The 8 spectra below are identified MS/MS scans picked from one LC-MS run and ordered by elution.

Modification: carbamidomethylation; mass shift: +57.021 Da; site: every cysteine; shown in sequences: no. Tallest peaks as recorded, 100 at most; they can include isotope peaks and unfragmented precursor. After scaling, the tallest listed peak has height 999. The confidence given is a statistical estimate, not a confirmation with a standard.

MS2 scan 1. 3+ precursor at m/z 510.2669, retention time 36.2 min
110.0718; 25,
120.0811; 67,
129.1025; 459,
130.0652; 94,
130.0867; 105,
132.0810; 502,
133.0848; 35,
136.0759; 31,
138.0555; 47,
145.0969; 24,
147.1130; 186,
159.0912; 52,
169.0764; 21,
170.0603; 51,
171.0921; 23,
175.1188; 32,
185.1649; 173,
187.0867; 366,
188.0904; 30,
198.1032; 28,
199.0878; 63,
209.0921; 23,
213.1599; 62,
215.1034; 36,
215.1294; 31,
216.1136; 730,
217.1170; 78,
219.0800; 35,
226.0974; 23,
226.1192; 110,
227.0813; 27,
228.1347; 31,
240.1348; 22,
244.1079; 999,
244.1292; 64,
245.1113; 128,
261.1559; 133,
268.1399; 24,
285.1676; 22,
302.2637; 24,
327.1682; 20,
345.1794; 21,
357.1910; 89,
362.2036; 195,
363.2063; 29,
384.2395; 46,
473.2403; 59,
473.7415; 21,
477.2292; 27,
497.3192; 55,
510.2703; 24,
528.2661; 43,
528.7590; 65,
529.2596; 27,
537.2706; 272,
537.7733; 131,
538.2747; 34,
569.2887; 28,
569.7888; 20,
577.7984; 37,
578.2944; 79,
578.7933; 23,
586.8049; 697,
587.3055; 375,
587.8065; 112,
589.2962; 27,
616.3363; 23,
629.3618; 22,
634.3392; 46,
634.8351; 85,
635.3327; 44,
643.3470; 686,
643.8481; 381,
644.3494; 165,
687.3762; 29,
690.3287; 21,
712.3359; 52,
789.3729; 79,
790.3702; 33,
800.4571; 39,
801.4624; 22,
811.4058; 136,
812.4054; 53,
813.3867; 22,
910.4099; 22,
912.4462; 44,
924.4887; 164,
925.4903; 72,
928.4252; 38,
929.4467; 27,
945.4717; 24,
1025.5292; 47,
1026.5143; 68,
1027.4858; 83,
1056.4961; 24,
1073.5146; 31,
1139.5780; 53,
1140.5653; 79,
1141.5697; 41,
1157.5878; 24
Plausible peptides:
#1 GWIVQRPNTDTNK	secure
Chemical formula: C66H105N21O21; Error: -0.3 ppm; Intensity explained: 68%; Taxon: Ectocarpus siliculosus; Observed mass: 1527.779 Da
Fragment annotation:
- 129.1025: y1-H2O
- 130.0867: y1-NH3
- 147.1130: y1
- 159.0912: imm. W
- 185.1649: internal IV-CO
- 213.1599: internal IV
- 216.1136: a2
- 217.1170: a2 M+1
- 226.0974: b2-H2O
- 228.1347: internal VQ
- 244.1079: b2
- 244.1292: y2-NH3
- 245.1113: b2 M+1
- 261.1559: y2
- 285.1676: internal QR
- 345.1794: y3-NH3
- 357.1910: b3
- 362.2036: y3
- 363.2063: y3 M+1
- 473.2403: y8(2+)
- 473.7415: y8(2+) M+1
- 477.2292: y4
- 497.3192: internal IVQR
- 510.2703: precursor(3+)
- 528.2661: y9-H2O(2+)
- 528.7590: y9-NH3(2+)
- 529.2596: y9-NH3(2+) M+1
- 537.2706: y9(2+)
- 537.7733: y9(2+) M+1
- 538.2747: y9(2+) M+2
- 577.7984: y10-H2O(2+)
- 578.2944: y10-NH3(2+)
- 578.7933: y10-NH3(2+) M+1
- 586.8049: y10(2+)
- 587.3055: y10(2+) M+1
- 587.8065: y10(2+) M+2
- 634.3392: y11-H2O(2+)
- 643.3470: y11(2+)
- 643.8481: y11(2+) M+1
- 644.3494: y11(2+) M+2
- 789.3729: y7
- 790.3702: y7 M+1
- 945.4717: y8

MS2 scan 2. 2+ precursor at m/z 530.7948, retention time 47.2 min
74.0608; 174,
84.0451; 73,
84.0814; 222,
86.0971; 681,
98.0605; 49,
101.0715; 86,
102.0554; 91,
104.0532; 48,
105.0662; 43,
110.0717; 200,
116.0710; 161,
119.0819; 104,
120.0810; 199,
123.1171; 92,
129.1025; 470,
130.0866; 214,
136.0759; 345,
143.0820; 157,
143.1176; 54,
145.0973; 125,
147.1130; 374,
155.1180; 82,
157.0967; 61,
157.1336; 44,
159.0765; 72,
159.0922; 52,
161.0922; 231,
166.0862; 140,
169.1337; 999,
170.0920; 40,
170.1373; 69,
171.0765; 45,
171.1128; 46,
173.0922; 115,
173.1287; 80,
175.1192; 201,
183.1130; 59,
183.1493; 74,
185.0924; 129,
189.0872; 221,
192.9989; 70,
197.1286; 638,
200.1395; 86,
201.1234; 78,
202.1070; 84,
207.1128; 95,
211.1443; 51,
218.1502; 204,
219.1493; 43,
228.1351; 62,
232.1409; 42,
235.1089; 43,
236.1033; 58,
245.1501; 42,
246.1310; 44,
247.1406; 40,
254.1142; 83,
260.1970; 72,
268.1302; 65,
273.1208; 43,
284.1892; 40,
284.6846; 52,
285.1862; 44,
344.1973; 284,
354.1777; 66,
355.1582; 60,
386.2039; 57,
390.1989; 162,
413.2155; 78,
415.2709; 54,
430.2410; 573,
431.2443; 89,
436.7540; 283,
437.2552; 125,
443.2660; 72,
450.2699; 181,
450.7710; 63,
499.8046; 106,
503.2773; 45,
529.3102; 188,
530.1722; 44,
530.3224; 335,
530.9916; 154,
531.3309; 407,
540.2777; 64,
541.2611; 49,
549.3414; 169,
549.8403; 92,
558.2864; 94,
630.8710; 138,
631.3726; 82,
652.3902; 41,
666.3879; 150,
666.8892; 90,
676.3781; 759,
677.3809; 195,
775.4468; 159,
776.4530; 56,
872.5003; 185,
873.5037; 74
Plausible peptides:
#1 STPVFVPGTR	secure
Chemical formula: C48H77N13O14; Error: +3.5 ppm; Intensity explained: 28%; Taxon: Ectocarpus siliculosus; Observed mass: 1059.575 Da
Fragment annotation:
- 74.0608: imm. T
- 120.0810: imm. F
- 161.0922: a2
- 171.0765: b2-H2O
- 175.1192: y1
- 189.0872: b2
- 268.1302: b3-H2O
- 344.1973: internal PVF
- 413.2155: y4-NH3
- 430.2410: y4
- 431.2443: y4 M+1
- 436.7540: y8(2+)
- 437.2552: y8(2+) M+1
- 443.2660: internal PVFV
- 676.3781: y6
- 677.3809: y6 M+1
- 775.4468: y7
- 776.4530: y7 M+1
- 872.5003: y8
- 873.5037: y8 M+1

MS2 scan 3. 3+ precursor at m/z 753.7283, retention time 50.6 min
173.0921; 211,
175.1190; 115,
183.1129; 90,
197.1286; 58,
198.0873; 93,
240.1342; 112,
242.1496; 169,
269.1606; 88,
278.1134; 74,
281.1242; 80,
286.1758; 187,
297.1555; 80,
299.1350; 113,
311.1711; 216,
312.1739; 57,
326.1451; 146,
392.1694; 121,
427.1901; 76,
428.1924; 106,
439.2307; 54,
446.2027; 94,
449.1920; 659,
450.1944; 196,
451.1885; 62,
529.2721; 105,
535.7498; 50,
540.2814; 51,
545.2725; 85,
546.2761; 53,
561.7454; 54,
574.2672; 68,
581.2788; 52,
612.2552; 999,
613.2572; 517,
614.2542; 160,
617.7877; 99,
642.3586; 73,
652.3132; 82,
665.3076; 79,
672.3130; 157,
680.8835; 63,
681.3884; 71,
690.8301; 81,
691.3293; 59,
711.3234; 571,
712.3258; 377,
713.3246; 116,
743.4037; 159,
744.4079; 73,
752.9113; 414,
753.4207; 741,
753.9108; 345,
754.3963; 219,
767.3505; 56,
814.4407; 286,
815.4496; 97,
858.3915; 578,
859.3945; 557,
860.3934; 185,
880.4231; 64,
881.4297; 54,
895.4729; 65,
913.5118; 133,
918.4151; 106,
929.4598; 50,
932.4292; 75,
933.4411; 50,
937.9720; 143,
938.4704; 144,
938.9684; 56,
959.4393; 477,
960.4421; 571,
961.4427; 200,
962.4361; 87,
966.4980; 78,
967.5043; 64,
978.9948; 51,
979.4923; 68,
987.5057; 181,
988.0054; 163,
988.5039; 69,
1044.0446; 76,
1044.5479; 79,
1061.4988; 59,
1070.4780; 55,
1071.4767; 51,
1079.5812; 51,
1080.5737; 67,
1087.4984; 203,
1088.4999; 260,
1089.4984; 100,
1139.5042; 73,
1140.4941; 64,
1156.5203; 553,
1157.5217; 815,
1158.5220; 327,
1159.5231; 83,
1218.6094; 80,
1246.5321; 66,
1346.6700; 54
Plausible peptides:
#1 TAIVFDRDTQAQVATLSGHTK	secure
Chemical formula: C97H159N29O33; Error: -1.1 ppm; Intensity explained: 13%; Taxon: Ectocarpus siliculosus; Observed mass: 2258.163 Da
Fragment annotation:
- 173.0921: b2
- 286.1758: b3
- 529.2721: y5
- 642.3586: y6
- 743.4037: y7
- 744.4079: y7 M+1
- 814.4407: y8
- 815.4496: y8 M+1
- 913.5118: y9
- 978.9948: y18-NH3(2+)
- 979.4923: y18-NH3(2+) M+1
- 987.5057: y18(2+)
- 988.0054: y18(2+) M+1
- 988.5039: y18(2+) M+2
- 1044.0446: y19(2+)
- 1044.5479: y19(2+) M+1
- 1218.6094: b11
- 1346.6700: b12

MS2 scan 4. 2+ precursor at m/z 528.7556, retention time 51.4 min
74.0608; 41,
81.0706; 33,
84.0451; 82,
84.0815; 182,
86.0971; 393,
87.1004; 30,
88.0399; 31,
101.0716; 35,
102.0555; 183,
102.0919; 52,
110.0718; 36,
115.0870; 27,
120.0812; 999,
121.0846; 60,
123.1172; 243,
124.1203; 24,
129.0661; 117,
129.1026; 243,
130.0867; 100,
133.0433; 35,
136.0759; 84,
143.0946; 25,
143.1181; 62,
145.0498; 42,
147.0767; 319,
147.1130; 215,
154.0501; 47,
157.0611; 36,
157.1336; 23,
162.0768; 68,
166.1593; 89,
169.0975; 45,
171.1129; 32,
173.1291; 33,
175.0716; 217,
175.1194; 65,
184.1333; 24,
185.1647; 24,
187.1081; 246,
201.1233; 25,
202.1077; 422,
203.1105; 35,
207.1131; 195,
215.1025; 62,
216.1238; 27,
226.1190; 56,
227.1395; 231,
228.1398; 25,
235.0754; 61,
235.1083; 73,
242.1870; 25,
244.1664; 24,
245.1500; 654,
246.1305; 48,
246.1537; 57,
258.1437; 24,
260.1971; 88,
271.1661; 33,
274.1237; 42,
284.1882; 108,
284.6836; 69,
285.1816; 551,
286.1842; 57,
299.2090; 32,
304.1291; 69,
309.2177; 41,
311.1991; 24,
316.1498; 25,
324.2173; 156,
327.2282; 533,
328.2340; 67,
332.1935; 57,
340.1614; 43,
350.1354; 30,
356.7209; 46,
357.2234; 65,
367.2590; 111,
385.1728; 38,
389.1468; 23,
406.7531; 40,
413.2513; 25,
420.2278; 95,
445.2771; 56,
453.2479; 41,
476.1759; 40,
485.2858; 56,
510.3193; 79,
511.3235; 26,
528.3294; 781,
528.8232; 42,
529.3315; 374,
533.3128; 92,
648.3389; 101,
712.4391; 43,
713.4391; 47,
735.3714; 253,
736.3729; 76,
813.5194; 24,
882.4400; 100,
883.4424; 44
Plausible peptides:
#1 SSFSDLCIK	secure
Chemical formula: C45H73N11O16S; Error: +0.9 ppm; Intensity explained: 34%; Taxon: Ectocarpus siliculosus; Observed mass: 1055.497 Da
Fragment annotation:
- 84.0815: imm. K-NH3
- 86.0971: imm. L/I
- 87.1004: imm. L/I M+1
- 88.0399: imm. D
- 120.0812: imm. F
- 121.0846: imm. F M+1
- 129.1026: y1-H2O
- 130.0867: y1-NH3
- 133.0433: imm. C(cam)
- 147.0767: a2
- 147.1130: y1
- 157.0611: b2-H2O
- 175.0716: b2
- 242.1870: y2-H2O
- 260.1971: y2
- 304.1291: b3-H2O
- 316.1498: internal SDL
- 350.1354: internal FSD
- 389.1468: internal DLC
- 420.2278: y3
- 533.3128: y4
- 648.3389: y5
- 735.3714: y6
- 736.3729: y6 M+1
- 882.4400: y7
- 883.4424: y7 M+1

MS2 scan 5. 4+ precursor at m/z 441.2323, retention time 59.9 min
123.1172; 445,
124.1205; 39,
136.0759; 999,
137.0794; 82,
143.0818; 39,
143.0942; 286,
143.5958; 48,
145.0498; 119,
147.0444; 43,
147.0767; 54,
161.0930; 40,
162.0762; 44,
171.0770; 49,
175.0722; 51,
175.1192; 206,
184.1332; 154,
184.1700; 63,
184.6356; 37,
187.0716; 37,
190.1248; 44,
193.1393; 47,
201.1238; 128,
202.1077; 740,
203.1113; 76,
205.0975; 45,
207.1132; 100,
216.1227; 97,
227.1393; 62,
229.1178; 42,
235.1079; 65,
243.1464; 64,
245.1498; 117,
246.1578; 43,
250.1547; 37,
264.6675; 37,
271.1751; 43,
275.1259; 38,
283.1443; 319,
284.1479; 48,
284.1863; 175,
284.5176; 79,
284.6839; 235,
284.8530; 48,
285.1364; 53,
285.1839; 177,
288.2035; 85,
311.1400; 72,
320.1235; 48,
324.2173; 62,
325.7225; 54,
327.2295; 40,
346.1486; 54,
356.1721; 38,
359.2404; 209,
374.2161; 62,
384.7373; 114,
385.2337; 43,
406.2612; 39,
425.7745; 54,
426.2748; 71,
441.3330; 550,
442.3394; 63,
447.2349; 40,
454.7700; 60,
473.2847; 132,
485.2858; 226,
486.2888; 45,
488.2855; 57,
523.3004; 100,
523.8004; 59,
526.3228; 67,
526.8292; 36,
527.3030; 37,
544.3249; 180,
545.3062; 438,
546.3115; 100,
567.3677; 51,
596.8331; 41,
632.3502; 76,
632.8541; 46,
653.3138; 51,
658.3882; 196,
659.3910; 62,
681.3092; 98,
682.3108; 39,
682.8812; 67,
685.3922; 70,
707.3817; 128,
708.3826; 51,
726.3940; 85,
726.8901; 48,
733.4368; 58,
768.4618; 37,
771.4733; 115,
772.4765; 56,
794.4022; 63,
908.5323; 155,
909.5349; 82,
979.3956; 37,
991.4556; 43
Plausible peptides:
#1 YFSTAFHHILGEAIR	secure
Chemical formula: C83H120N22O21; Error: +0.1 ppm; Intensity explained: 37%; Taxon: Ectocarpus siliculosus; Observed mass: 1760.900 Da
Fragment annotation:
- 136.0759: imm. Y
- 137.0794: imm. Y M+1
- 175.1192: y1
- 271.1751: y2-NH3
- 283.1443: a2
- 284.1479: a2 M+1
- 288.2035: y2
- 311.1400: b2
- 356.1721: internal AFH
- 359.2404: y3
- 454.7700: y8(2+)
- 488.2855: y4
- 523.3004: y9(2+)
- 523.8004: y9(2+) M+1
- 545.3062: y5
- 546.3115: y5 M+1
- 596.8331: y10(2+)
- 632.3502: y11(2+)
- 632.8541: y11(2+) M+1
- 658.3882: y6
- 659.3910: y6 M+1
- 682.8812: y12(2+)
- 726.3940: y13(2+)
- 726.8901: y13(2+) M+1
- 771.4733: y7
- 772.4765: y7 M+1
- 794.4022: b14(2+)
- 908.5323: y8
- 909.5349: y8 M+1

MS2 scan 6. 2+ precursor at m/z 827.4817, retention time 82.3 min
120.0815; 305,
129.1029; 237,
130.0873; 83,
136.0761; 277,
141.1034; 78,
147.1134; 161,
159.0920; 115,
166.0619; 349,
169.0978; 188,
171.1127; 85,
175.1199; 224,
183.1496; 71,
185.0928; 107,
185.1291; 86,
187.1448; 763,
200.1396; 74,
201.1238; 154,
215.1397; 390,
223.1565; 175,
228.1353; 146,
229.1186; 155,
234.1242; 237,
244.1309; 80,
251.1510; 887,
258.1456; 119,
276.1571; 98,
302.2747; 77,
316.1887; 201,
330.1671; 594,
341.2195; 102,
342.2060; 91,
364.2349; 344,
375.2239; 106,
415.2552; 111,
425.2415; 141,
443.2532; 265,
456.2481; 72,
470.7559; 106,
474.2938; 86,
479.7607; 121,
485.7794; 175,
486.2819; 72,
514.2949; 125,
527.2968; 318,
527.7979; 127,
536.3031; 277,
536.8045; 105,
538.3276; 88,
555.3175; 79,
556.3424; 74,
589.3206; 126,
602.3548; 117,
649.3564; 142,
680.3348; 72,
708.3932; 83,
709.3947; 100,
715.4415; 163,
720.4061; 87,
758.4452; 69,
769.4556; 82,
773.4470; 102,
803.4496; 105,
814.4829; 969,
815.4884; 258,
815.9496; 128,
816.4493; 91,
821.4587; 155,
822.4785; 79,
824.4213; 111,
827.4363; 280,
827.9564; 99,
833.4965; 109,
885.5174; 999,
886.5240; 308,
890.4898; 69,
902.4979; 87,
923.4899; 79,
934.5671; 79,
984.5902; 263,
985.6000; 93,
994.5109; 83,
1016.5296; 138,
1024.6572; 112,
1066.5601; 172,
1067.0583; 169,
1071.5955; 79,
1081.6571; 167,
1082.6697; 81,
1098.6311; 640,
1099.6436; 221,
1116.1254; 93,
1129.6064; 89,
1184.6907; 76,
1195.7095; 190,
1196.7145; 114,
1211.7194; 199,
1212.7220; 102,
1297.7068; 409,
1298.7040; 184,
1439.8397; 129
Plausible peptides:
#1 TIDLLNVAPATSVALR	secure
Chemical formula: C73H128N20O23; Error: +1.6 ppm; Intensity explained: 40%; Taxon: Ectocarpus siliculosus; Observed mass: 1652.949 Da
Fragment annotation:
- 175.1199: y1
- 187.1448: a2
- 215.1397: b2
- 258.1456: internal SVA
- 330.1671: b3
- 341.2195: internal LLN
- 342.2060: internal IDL
- 415.2552: a4
- 425.2415: b4-H2O
- 443.2532: b4
- 456.2481: internal DLLN
- 538.3276: b5-H2O
- 556.3424: b5
- 769.4556: b7
- 814.4829: y8
- 815.4884: y8 M+1
- 822.4785: b8-H2O
- 885.5174: y9
- 886.5240: y9 M+1
- 984.5902: y10
- 985.6000: y10 M+1
- 1098.6311: y11
- 1099.6436: y11 M+1
- 1211.7194: y12
- 1212.7220: y12 M+1
- 1439.8397: y14

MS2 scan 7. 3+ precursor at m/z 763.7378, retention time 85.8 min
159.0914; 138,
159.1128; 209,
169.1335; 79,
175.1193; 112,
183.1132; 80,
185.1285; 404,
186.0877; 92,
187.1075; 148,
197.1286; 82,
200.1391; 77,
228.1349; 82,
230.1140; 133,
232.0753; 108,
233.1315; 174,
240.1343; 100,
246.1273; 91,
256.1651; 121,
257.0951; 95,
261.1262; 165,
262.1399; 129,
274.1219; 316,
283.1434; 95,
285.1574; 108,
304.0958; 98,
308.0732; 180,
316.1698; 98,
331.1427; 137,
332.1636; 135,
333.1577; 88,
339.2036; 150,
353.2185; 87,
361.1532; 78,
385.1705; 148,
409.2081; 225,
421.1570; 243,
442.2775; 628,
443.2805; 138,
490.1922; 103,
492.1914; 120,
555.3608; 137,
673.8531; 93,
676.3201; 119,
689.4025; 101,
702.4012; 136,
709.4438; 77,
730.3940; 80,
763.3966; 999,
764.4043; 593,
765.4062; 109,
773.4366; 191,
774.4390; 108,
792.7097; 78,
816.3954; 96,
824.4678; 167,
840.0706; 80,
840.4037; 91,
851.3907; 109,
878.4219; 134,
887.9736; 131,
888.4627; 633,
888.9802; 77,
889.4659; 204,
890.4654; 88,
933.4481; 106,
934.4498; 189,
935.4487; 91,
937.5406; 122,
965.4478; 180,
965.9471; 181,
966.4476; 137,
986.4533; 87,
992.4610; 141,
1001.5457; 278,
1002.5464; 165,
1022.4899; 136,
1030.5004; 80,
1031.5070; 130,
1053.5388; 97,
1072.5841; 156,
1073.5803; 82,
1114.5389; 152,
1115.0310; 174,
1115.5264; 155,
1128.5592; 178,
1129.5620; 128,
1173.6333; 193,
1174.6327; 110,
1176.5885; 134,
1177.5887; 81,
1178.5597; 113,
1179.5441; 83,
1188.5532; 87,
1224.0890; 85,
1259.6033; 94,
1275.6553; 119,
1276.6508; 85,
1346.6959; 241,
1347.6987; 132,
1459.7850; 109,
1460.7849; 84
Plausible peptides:
#1 ALACVAMLIAVDDEKGPQLFK	probable
Chemical formula: C102H169N25O30S2; Error: +0.3 ppm; Intensity explained: 12%; Taxon: Ectocarpus siliculosus; Observed mass: 2288.192 Da
Fragment annotation:
- 185.1285: b2
- 256.1651: b3
- 673.8531: y12(2+)
- 689.4025: y6
- 730.3940: y13(2+)
- 887.9736: y16(2+)
- 1176.5885: y10
- 1177.5887: y10 M+1
- 1275.6553: y11
- 1276.6508: y11 M+1
- 1346.6959: y12
- 1347.6987: y12 M+1
- 1459.7850: y13
- 1460.7849: y13 M+1
Probably co-isolated: ICM(+15.99)LAAFGQITQHFTHWNDPSGIFDK/4 at m/z 763.36, with y2 262.1399, b2 274.1219, y3 409.2081, b3 421.1570, b6 676.3201, y7 763.3966, y8 878.4219

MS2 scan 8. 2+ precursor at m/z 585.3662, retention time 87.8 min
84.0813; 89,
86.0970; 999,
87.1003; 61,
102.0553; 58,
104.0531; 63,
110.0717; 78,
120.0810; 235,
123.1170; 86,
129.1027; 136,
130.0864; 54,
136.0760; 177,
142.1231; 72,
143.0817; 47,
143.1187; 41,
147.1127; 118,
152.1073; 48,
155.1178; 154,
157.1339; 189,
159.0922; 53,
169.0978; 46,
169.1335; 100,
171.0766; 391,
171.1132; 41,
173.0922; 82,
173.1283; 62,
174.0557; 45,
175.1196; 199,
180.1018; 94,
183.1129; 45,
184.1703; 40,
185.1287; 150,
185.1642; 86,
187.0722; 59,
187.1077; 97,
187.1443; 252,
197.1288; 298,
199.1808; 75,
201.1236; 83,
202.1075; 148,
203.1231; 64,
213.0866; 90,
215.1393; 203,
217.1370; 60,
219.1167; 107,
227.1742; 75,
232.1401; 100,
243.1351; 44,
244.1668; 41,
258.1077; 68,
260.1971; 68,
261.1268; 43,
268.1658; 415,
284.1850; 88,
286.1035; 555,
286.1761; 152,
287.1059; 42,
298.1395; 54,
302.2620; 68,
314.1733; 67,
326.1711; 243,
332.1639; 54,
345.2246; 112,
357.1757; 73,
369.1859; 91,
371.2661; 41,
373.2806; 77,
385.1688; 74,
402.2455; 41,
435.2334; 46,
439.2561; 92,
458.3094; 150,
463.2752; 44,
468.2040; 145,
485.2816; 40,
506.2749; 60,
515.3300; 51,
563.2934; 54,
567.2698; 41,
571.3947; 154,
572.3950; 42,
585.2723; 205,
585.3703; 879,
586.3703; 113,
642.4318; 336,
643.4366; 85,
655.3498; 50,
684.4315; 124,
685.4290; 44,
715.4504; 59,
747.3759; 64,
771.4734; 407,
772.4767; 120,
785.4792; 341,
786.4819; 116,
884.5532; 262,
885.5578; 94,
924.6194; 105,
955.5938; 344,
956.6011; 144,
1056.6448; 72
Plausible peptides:
#1 LTALEALILGR	secure
Chemical formula: C53H96N14O15; Error: -0.1 ppm; Intensity explained: 45%; Taxon: Ectocarpus siliculosus; Observed mass: 1168.718 Da
Fragment annotation:
- 86.0970: imm. L/I
- 87.1003: imm. L/I M+1
- 102.0553: imm. E
- 175.1196: y1
- 187.1443: a2
- 197.1288: b2-H2O
- 215.1393: b2
- 232.1401: y2
- 268.1658: b3-H2O
- 286.1761: b3
- 314.1733: internal ALE
- 345.2246: y3
- 458.3094: y4
- 571.3947: y5
- 572.3950: y5 M+1
- 585.3703: precursor(2+)
- 642.4318: y6
- 643.4366: y6 M+1
- 771.4734: y7
- 772.4767: y7 M+1
- 884.5532: y8
- 885.5578: y8 M+1
- 955.5938: y9
- 956.6011: y9 M+1
- 1056.6448: y10

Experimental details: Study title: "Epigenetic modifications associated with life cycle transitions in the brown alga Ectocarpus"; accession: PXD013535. The sample is from Ectocarpus siliculosus. Experimental condition: strain: Ec32; material: histones from isolated nuclei; extract: acid-extracted histones, SDS-PAGE gel band, protease digest. Proteins were digested with trypsin. Mass spectrometer Q Exactive HF-X, fragmentation HCD.